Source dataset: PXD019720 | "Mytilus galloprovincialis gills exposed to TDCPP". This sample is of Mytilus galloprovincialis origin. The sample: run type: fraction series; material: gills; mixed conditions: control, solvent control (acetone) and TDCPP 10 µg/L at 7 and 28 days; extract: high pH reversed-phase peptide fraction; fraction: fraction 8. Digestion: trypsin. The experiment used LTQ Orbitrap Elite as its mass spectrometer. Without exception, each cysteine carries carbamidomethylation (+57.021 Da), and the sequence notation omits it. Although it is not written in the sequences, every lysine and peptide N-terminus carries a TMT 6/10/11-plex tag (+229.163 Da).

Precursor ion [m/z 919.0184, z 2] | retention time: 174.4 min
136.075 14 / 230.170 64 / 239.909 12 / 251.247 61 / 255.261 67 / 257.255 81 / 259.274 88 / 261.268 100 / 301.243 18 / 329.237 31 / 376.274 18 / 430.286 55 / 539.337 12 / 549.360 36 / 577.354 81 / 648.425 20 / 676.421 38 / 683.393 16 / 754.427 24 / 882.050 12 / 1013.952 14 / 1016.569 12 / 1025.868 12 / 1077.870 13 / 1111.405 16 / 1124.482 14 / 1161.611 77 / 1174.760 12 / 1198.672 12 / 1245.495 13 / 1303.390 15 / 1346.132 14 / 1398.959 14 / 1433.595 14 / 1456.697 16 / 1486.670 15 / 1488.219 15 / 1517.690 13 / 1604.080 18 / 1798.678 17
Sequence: VTFVPFYAGSYK
How sure: 99%
Calculated monoisotopic mass: 1836.0228 Da | Precursor error: -0.3 ppm | Share of listed intensity explained: 42% | Bond coverage: 8 of 11 | Precursor neutral mass: 1836.022 Da | Residues the ladder does not order: P5-Y7, G9-S10
Peaks accounted for: 136.075 Imm-Y, 230.170 tag ion, 301.243 a1, 329.237 b1, 376.274 y1, 430.286 b2, 539.337 y2, 549.360 a3, 577.354 b3, 648.425 a4, 676.421 b4, 683.393 y4, 754.427 y5, 1161.611 y8